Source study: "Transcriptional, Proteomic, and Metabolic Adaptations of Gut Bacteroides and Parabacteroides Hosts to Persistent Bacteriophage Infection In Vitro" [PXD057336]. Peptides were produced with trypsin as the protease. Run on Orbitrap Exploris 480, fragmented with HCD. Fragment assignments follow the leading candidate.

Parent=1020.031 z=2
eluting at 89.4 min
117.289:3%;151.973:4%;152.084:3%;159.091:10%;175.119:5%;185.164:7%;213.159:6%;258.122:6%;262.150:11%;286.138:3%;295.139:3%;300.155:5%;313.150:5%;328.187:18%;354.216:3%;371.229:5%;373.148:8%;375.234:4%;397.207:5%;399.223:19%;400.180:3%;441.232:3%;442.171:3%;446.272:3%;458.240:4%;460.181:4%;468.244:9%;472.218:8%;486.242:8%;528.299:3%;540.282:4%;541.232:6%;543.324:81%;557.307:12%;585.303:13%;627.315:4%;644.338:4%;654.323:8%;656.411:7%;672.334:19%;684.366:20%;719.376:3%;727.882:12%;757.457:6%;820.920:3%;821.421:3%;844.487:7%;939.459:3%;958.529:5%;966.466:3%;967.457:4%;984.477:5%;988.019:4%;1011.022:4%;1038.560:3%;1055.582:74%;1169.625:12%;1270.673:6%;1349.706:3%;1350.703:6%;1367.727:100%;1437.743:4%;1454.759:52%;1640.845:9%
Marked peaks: y1 +R 175.12, y2 +S 262.15, y3 +L 375.23, y4 +A 446.27, y5 +P 543.32, y6 +I 656.41, y7 +T 757.46, y8 +S 844.49, y9 +N 958.53, y10 +P 1055.58, y10 2+ 528.30, y11 +N 1169.63, y12 +T 1270.67, y13 +P 1367.73, y13 2+ 684.37, y14 +S 1454.76, y14 2+ 727.88, y15 +W 1640.85, y15 2+ 820.92, b2 +VL 213.16, b3 +D 328.19, b4 +A 399.22, b5 +W 585.30, b6 +S 672.33, b9 +PTN 984.48, y10-NH3 1038.56, y13-H2O 1349.71, y13-NH3 1350.70, y14-NH3 1437.74, y14-NH3 2+ 719.38, b6-H2O 654.32, b9-H2O 966.47, b9-NH3 967.46, a2 185.16, a4 371.23, a5 557.31, a6 644.34, p-H2O 2+ 1011.02, int(AW) 258.12, int(SPT) 286.14, int(PTN-H2O) 295.14, int(LDA) 300.16, int(PTN) 313.15, int(DAW) 373.15, int(SPTN) 400.18, int(DAWS) 460.18, int(WSPT) 472.22, imm W 159.09, y15 2+ M+1 821.42
Best candidate: VLDAWSPTNPNSTIPALSR
Conf.: 99%
Alternatives: -
Modified residues: none | Chemical formula: C90H143N25O29 | Calculated mass: 2038.0484 Da | Matched intensity: 91% | Bonds covered: 17 of 18 | Neutral mass: 2038.047 Da